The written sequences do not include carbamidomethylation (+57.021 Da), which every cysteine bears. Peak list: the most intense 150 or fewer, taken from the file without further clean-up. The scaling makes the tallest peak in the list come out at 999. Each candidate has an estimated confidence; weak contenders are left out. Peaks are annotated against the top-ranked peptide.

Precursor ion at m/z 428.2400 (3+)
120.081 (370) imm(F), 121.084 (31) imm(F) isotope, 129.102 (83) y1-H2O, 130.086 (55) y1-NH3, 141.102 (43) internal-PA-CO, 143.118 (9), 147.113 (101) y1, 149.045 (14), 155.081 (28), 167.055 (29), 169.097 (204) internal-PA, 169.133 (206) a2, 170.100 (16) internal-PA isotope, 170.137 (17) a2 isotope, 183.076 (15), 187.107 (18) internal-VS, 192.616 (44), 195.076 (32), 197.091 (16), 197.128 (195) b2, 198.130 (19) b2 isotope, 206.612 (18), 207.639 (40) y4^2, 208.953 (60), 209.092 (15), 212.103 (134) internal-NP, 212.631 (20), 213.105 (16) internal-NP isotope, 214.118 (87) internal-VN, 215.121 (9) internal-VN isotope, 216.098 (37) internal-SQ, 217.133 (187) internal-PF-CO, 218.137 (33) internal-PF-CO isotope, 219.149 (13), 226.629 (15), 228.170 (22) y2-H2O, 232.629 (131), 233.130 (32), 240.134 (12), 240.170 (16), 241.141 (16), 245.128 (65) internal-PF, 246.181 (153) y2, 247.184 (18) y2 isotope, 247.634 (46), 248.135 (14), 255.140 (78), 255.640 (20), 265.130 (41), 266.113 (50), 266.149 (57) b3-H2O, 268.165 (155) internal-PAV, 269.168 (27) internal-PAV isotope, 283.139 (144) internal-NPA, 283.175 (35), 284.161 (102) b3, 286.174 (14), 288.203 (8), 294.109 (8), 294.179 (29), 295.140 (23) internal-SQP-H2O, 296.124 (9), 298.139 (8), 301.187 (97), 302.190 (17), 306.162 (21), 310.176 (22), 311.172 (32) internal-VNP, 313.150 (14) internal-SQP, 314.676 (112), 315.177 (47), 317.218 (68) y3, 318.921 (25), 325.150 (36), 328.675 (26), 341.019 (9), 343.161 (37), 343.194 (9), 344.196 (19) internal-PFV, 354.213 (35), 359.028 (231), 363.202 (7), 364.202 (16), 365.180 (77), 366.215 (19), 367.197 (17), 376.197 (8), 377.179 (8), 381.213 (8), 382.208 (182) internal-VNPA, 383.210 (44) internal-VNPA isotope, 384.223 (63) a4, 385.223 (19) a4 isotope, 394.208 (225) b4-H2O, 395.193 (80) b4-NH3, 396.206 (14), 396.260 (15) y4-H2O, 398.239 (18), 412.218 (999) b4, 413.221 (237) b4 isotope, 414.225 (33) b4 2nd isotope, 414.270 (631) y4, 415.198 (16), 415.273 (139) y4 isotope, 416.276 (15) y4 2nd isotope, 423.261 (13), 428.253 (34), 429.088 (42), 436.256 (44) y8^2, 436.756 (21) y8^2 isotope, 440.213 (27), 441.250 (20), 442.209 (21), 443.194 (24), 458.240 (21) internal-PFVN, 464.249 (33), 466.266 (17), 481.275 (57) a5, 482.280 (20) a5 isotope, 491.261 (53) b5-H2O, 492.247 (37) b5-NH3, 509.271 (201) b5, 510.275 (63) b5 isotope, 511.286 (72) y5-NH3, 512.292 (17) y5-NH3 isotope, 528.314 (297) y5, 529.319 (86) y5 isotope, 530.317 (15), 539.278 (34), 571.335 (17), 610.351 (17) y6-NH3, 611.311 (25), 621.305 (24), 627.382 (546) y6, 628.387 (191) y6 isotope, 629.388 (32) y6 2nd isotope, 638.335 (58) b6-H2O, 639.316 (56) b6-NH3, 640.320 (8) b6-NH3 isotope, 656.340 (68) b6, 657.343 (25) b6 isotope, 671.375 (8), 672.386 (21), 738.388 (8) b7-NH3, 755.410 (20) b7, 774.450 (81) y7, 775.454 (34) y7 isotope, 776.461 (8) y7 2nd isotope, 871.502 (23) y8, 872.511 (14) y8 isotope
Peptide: PVSQPFVNPAVK
Probability correct: 0.90
Other possibilities: none in contention
Formula: C60H95N15O16 | Theoretical neutral mass: 1281.7081 Da | Cleavages seen: 10 of 11 | Residues whose order the peaks leave open: P1-V2

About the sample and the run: Organism of origin: Homo sapiens. The proteins had been digested by trypsin. Note that fragmentation was by HCD.